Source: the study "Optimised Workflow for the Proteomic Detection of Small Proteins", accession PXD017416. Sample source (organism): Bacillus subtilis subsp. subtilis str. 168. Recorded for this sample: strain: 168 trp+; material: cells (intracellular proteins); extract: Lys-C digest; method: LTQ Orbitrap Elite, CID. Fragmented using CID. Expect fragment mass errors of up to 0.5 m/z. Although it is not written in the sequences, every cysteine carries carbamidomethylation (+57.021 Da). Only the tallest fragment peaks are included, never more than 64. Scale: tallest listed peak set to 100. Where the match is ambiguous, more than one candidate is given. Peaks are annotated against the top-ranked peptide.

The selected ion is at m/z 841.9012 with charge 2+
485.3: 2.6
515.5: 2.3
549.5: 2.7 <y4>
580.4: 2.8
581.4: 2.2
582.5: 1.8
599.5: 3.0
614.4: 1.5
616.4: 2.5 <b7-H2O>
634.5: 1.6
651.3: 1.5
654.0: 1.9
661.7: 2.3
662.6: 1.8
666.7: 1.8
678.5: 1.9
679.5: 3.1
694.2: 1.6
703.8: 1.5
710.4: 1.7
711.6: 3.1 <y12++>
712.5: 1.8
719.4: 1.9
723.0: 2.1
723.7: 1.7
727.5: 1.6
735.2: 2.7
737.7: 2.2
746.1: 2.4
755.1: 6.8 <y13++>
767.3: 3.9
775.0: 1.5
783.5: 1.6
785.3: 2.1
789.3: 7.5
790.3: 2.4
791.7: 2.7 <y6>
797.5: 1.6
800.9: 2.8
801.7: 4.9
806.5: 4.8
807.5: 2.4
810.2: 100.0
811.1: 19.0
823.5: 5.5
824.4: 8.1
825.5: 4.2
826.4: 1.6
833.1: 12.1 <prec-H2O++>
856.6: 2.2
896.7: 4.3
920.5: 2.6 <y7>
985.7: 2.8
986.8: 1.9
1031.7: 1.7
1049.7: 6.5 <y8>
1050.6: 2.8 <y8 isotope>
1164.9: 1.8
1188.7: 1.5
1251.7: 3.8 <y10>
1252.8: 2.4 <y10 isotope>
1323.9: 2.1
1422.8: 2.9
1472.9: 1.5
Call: SSSGLSDEEIERM[Oxidation]VK - confident, 99%
Elemental formula: C67H115N19O29S
Precursor error: +2.9 ppm
Bond coverage: 7 of 14
Species: Bacillus subtilis